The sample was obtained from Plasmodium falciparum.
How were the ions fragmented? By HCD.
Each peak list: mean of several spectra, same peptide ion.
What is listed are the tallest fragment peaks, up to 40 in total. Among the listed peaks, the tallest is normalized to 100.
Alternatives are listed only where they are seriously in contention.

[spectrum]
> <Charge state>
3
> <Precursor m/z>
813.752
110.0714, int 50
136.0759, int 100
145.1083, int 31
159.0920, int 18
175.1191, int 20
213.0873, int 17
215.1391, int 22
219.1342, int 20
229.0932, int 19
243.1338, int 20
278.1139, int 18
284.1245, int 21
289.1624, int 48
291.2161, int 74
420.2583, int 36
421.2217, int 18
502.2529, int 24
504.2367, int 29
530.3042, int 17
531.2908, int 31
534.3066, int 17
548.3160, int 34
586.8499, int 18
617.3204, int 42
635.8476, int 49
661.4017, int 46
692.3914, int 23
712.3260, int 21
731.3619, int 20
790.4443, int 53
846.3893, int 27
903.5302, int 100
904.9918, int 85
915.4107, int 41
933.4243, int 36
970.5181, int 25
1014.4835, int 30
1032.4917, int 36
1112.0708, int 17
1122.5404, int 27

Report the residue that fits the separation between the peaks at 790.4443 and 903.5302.
The difference is 113.0859, which corresponds to leucine or isoleucine (L/I), residue mass 113.0841.

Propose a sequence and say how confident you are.
[iTRAQ4plex]-NMNINDSVYNNIIEIQEK[iTRAQ4plex] - confident

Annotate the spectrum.
291.2161 is y1, 420.2583 is y2, 548.3160 is y3, 661.4017 is y4, 790.4443 is y5, 903.5302 is y6, 504.2367 is b3, 617.3204 is b4, 731.3619 is b5, 846.3893 is b6, 933.4243 is b7, 1032.4917 is b8, 530.3042 is y3-H2O, 531.2908 is y3-NH3, 915.4107 is b7-H2O, 1014.4835 is b8-H2O, 215.1391 is internal IE-CO, 229.0932 is internal NN, 243.1338 is internal IE, 278.1139 is internal YN, 136.0759 is imm. Y, 145.1083 is cleaved tag

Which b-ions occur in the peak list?
b3, b4, b5, b6, b7 and b8.

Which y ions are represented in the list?
y1, y2, y3, y4, y5 and y6.